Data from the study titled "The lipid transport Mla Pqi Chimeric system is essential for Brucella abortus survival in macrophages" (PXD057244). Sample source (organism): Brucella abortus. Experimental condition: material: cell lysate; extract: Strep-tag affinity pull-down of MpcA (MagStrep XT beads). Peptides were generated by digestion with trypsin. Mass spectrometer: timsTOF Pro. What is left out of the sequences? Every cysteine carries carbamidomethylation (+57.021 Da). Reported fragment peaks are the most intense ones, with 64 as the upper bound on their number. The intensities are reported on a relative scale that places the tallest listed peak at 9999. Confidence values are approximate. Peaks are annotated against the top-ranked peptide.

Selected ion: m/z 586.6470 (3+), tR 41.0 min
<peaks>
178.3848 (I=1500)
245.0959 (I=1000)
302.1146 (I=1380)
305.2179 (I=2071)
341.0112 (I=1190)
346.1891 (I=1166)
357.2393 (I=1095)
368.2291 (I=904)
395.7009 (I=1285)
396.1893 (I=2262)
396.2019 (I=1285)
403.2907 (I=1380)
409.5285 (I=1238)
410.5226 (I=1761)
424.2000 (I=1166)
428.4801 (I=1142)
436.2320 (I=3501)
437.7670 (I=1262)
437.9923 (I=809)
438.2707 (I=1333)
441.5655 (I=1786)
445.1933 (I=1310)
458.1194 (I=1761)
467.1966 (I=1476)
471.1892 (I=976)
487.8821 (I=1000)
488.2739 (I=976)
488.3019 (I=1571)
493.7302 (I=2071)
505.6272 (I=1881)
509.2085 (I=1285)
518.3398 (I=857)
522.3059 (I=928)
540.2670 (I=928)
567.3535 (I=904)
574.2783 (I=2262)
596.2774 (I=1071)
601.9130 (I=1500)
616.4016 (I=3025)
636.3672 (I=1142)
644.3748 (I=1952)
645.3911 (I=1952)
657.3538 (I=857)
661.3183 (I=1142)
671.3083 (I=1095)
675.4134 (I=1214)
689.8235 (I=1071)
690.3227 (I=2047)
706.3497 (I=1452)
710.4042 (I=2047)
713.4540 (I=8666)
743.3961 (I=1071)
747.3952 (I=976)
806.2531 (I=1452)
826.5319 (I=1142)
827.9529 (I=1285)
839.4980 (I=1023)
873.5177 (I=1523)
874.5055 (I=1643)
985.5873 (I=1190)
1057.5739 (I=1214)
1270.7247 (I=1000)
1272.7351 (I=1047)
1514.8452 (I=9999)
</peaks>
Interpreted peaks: 616.4016 y5 | 713.4540 y6 +P | 826.5319 y7 +L | 1270.7247 y11 | 1514.8452 y13 +PF | 471.1892 b4-NH3 | 445.1933 internal TLDD
Interpretation: NEPFTLDDLPVIEKK
Match probability: 0.90
Other contenders: n/a
Modified residues: none
Formula: C80H128N18O26
Calculated monoisotopic mass: 1756.9247 Da
Precursor error: -3.2 ppm
Source protein: Threonine--tRNA ligase (thrS, Q57D65)